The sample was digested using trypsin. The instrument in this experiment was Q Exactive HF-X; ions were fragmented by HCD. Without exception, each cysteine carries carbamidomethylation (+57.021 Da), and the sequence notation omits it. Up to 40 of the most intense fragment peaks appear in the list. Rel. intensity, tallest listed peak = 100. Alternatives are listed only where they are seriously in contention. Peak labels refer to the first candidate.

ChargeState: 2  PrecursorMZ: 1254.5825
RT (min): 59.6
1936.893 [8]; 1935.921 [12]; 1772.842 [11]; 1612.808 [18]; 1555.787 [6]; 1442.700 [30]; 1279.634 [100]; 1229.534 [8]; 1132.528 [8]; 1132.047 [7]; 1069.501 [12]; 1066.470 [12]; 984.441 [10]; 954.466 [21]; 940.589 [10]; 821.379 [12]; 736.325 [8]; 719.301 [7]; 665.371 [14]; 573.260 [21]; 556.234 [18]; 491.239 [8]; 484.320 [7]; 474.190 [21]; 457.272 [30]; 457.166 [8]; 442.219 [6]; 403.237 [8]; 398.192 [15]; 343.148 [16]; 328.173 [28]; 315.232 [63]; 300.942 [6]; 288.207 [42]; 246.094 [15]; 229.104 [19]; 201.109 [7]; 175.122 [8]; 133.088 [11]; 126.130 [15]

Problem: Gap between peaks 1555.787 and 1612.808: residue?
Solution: Between the peaks lies a gap of 57.021, matching glycine (G), for which the residue mass is 57.021.

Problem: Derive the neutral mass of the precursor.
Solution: 2507.150 Da, calculated as (m/z − 1.00728) × 2.

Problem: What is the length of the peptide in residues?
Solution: 21 residues.

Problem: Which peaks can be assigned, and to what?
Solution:
175.122: y1
288.207: y2
403.237: y3
665.371: y5
954.466: y8
1069.501: y9
1279.634: y11
1442.700: y12
1555.787: y13
1612.808: y14
1772.842: y15
1935.921: y16
1132.047: y19 2+
246.094: b2
343.148: b3
474.190: b4
573.260: b5
736.325: b6
1066.470: b9
1229.534: b10
457.166: b4-NH3
556.234: b5-NH3
719.301: b6-NH3
201.109: int. PM-CO
229.104: int. PM
328.173: int. PMV
442.219: int. NPMV
491.239: int. PMVY

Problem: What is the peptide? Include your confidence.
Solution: MNPMVYCGLYPIDSSDYVDLR, probability 0.98

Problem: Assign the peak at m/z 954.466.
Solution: At m/z 954.466 the ion is y8, which denotes the last 8 residues (SSDYVDLR), charge 1+.

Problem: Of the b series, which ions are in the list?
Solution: b2, b3, b4, b5, b6, b9 and b10.